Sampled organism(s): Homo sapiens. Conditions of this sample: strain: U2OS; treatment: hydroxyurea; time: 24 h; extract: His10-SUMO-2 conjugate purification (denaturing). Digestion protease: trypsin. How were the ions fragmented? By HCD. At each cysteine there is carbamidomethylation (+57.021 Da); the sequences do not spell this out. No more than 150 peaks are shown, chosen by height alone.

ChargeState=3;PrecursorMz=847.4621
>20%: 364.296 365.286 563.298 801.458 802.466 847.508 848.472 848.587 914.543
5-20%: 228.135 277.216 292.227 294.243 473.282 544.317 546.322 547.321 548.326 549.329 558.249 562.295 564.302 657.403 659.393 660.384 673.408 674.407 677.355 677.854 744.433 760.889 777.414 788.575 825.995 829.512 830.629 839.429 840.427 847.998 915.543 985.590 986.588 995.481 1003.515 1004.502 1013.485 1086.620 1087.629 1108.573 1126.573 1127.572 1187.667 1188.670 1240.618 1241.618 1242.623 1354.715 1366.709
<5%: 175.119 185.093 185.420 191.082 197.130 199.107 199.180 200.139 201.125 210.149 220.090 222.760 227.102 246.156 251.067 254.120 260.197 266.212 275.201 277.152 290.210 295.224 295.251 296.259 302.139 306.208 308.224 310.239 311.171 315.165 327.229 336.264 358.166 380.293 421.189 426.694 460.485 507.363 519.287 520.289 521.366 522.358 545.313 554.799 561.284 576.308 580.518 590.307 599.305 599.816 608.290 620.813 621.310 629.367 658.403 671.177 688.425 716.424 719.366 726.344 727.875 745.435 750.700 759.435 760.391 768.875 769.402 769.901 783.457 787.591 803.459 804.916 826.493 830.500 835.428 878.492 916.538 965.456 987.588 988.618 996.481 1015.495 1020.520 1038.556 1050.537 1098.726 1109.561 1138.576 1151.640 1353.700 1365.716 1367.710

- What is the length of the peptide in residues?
  Peptide length = 24 residues.

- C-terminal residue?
  Residue: arginine (R).

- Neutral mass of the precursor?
  Take the m/z, subtract 1.00728, multiply what remains by 3, and you get 2539.364 Da.

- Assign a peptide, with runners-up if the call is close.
  [+43.0058]-FMVHPAISSINLTTALGSLANIAR - 99%

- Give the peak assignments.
  801.46 = y8 | 914.54 = y9 | 802.47 = y8 M+1 | 1240.62 = b11 | 544.32 = y5 | 1241.62 = b11 M+1 | 1086.62 = y11 | 985.59 = y10 | 744.43 = y7 | 915.54 = y9 M+1 | 1187.67 = y12 | 677.36 = b12^2 | 677.85 = b12^2 M+1 | 995.48 = b9-H2O | 839.43 = b7 | 473.28 = y4 | 1188.67 = y12 M+1 | 1108.57 = b10-H2O | 986.59 = y10 M+1 | 1087.63 = y11 M+1 | 1127.57 = b10 M+1 | 1126.57 = b10 | 1013.49 = b9 | 840.43 = b7 M+1 | 558.25 = b4 | 657.40 = y6 | 1242.62 = b11 M+2 | 804.92 = b15-H2O^2 | 621.31 = b11^2 M+1 | 1353.70 = b12 | 658.40 = y6 M+1 | 783.46 = y8-H2O | 987.59 = y10 M+2 | 769.40 = b14-H2O^2 | 246.16 = y2 | 745.44 = y7 M+1 | 916.54 = y9 M+2 | 726.34 = b6 | 769.90 = b14-H2O^2 M+1 | 620.81 = b11^2 | 191.08 = b1 | 996.48 = b9-H2O M+1 | 727.88 = b13^2 | 421.19 = b3 | 719.37 = b13-NH3^2 | 315.17 = int(SIN) | 175.12 = y1